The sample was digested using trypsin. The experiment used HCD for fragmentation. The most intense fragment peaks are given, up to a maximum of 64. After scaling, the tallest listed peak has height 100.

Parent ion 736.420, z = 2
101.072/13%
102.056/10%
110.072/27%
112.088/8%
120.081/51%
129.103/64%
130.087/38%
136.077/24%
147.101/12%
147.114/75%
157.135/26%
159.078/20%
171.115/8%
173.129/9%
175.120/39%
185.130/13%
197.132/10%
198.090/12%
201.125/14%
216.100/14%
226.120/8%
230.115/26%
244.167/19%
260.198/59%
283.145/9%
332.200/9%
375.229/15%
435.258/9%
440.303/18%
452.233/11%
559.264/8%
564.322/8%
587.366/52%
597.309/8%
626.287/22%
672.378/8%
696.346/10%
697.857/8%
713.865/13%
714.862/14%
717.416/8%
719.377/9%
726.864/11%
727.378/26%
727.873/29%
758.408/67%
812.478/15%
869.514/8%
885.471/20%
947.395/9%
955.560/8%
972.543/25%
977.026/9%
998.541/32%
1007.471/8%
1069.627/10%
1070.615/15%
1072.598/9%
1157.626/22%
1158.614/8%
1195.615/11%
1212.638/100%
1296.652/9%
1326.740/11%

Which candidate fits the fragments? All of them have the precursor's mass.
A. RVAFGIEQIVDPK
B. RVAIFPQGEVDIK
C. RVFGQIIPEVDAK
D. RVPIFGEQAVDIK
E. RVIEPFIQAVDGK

Choice B (RVAIFPQGEVDIK). b and y ion matches: 3 for A, 11 for B, 1 for C, 5 for D and 1 for E.

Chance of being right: 99%
Annotation: 101.072 (Q immonium), 102.056 (E immonium), 112.088 (R-NH3 immonium), 120.081 (F immonium), 129.103 (y1-H2O+), 130.087 (y1-NH3+), 147.114 (y1+), 260.198 (y2+), 332.200 (internal AIF), 375.229 (y3+), 435.258 (b8++), 440.303 (b4+), 587.366 (b5+), 812.478 (b7+), 869.514 (b8+), 885.471 (y8+), 998.541 (b9+), 1195.615 (b11-NH3+), 1212.638 (b11+)